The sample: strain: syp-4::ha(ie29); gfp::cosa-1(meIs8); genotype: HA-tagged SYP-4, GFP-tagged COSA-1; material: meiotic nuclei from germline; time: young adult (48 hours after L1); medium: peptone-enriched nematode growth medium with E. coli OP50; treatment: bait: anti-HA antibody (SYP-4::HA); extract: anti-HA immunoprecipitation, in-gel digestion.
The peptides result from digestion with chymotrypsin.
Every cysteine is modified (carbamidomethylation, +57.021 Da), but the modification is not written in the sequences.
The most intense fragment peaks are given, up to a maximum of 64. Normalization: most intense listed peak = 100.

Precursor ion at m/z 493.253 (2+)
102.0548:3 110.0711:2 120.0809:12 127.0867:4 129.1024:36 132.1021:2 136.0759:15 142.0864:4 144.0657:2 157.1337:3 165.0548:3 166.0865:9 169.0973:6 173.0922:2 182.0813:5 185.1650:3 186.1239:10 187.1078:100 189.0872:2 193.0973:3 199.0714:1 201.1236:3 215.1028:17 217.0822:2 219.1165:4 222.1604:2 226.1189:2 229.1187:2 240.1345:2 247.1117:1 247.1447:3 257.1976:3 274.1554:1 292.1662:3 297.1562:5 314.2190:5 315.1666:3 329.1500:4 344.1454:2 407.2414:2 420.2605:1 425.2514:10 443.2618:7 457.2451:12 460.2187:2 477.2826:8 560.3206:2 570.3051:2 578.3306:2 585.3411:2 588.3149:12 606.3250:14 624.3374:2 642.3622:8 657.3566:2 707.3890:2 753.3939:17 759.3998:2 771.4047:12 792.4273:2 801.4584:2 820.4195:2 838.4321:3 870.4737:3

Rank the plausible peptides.
DVEGKKYF
Chance of being right: 0.99

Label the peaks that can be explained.
187.1078 a2, 215.1028 b2, 753.3939 y6-H2O, 136.0759 immonium Y, 771.4047 y6, 120.0809 immonium F, 457.2451 y3, 186.1239 GK internal, 166.0865 y1, 642.3622 y5, 477.2826 GKKY internal, 443.2618 EGKK internal, 297.1562 EGK-H2O internal, 314.2190 GKK internal, 329.1500 y2, 315.1666 EGK internal, 292.1662 KY internal, 102.0548 immonium E, 201.1236 VE-CO internal, 257.1976 KK internal, 870.4737 y7, 585.3411 y4, 657.3566 b6, 229.1187 VE internal, 344.1454 b3, 792.4273 a7, 820.4195 b7, 420.2605 KKY internal